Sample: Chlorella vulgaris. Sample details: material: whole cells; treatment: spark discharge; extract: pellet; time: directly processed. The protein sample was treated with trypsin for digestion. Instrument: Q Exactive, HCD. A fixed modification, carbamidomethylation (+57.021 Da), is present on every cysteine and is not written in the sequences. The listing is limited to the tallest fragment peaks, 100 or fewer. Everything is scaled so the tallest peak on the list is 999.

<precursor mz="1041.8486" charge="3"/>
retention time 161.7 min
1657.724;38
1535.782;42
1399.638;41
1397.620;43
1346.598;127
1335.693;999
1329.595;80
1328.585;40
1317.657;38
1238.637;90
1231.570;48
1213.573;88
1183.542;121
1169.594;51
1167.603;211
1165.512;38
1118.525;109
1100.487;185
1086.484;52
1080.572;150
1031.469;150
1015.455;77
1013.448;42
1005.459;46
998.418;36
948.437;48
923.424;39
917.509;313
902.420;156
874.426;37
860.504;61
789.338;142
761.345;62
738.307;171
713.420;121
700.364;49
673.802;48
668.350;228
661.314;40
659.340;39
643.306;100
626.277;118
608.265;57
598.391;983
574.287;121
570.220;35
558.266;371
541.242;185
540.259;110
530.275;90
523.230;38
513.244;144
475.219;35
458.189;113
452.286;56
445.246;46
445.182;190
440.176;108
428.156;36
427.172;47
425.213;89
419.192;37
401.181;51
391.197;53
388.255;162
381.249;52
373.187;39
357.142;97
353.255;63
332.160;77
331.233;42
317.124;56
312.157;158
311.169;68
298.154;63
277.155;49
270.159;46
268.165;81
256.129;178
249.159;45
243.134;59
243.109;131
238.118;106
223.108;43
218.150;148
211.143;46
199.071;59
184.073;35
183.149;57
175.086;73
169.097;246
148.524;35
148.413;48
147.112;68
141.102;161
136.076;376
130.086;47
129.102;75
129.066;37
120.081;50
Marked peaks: y1 at 147.112, y2 at 218.150, y3 at 331.233, y4 at 388.255, y6 at 598.391, y7 at 713.420, y9 at 917.509, y10 at 1080.572, y11 at 1167.603, y12 at 1238.637, y13 at 1335.693, y13²⁺ at 668.350, b2 at 129.066, b3 at 243.109, b4 at 445.182, b5 at 558.266, b10 at 1015.455, b12 at 1183.542, b13 at 1346.598, y1-H2O at 129.102, y1-NH3 at 130.086, y13-H2O²⁺ at 659.340, b4-H2O at 427.172, b4-NH3 at 428.156, b5-H2O at 540.259, b5-NH3 at 541.242, b10-NH3 at 998.418, b13-H2O at 1328.585, a5 at 530.275, int(PA-CO) at 141.102, int(PA) at 169.097, int(LP-CO) at 183.149, int(LP) at 211.143, int(PAS-H2O) at 238.118, int(LE) at 243.134, int(YL-CO) at 249.159, int(PAS) at 256.129, int(LPG) at 268.165, int(YL) at 277.155, int(NW(ox)) at 317.124, int(PAY) at 332.160, int(PGSD) at 357.142, int(PLGL) at 381.249, int(PASY) at 419.192, int(PAYL) at 445.246, int(PLGLA) at 452.286, int(PGSDT) at 458.189, int(PAYLE) at 574.287, int(PAYLES) at 661.314, immonium F at 120.081, immonium Y at 136.076
Best hit: AGNW(ox)LPGSDTPAYLESLPASYGFDPLGLAK [good]
PTMs: oxidation on W4; Chemical formula: C144H211N33O45; Calculated mass: 3122.5237 Da; Precursor error: +0.1 ppm; Matched intensity: 68%; Bonds covered: 18 of 29; Neutral mass: 3122.524 Da; Order not fixed by the main ion series: A1-G2, P6-T10, P11-A12, L14-L17, G22-F23, P25-L26